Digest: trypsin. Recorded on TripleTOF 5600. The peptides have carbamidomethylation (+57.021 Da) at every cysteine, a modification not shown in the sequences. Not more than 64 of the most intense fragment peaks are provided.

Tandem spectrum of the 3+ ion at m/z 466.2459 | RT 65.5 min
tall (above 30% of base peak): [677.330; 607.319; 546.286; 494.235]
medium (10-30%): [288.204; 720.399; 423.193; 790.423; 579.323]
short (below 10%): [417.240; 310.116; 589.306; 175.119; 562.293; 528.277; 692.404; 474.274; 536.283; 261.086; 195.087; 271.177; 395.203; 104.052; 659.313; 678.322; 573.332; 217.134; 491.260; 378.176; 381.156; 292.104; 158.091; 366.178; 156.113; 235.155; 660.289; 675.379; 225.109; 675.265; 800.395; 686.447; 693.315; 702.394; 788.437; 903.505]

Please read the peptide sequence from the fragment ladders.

The precursor appears at m/z 466.2459 with charge 3+; its neutral mass is 1395.716 Da.

The y series goes from the C-terminus, and its starting value is water plus a proton (19.018):
y1 175.119: +156.101 = R
y2 288.204: +113.085 = L/I
y3 417.240: +129.036 = E
y4 546.286: +129.046 = E
y5 677.330: +131.044 = M
y6 790.423: +113.093 = L/I
y7 903.505: +113.082 = L/I
Mass difference, last y ion to MH+: 493.22 = a gap of unknown composition

Reading the b ions from the N-terminus, with a proton (1.007) as the start:
b2 195.087: +194.080 = a gap, perhaps G + H
b3 310.116: +115.029 = D
b4 423.193: +113.077 = L/I
b5 494.235: +71.042 = A
b6 607.319: +113.084 = L/I
b7 720.399: +113.080 = L/I

Putting the steps together: <194.080>DLALLMEELR. This is not a full sequence. L stands for leucine or isoleucine, which have the same mass.

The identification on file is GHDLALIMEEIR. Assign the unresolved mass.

GH weighs 194.080, for the gap of 194.080.
Its calculated mass is 1395.718 Da, and the precursor gives 1395.716.

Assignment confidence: almost certain
Explained peaks: 104.052: imm M; 158.091: y1-NH3; 175.119: y1; 195.087: b2; 271.177: y2-NH3; 288.204: y2; 292.104: b3-H2O; 310.116: b3; 366.178: internal HDL; 395.203: a4; 417.240: y3; 423.193: b4; 494.235: b5; 528.277: y4-H2O; 546.286: y4; 579.323: a6; 589.306: b6-H2O; 607.319: b6; 659.313: y5-H2O; 677.330: y5; 692.404: a7; 702.394: b7-H2O; 720.399: b7; 790.423: y6; 903.505: y7